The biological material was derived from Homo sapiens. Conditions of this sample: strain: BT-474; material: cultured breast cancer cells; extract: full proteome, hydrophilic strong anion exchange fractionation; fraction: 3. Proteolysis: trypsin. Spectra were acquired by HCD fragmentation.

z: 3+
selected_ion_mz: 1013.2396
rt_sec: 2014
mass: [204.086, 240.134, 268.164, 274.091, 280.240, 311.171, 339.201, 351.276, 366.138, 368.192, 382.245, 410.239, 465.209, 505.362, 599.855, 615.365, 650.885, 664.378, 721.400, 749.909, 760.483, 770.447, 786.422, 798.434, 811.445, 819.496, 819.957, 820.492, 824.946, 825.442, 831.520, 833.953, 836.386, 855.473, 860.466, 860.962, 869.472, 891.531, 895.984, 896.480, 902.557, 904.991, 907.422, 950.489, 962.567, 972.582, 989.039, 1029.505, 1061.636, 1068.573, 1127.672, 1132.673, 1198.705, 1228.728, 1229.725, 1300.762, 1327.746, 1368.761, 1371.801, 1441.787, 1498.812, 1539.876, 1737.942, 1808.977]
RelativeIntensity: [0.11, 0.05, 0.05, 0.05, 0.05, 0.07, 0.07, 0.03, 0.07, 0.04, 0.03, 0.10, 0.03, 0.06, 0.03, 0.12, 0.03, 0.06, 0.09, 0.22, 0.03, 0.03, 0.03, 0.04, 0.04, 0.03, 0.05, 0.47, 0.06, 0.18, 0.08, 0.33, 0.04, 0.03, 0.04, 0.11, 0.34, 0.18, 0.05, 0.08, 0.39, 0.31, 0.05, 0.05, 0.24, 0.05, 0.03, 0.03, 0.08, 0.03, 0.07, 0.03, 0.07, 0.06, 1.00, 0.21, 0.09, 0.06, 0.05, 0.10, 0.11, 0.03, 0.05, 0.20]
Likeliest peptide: QRSPSPAPAPAPAAAAGPPTRKKSRRERK at M+1, probability 60%
Precursor neutral mass: 3036.697 Da (M+1 peak)
Peaks accounted for: none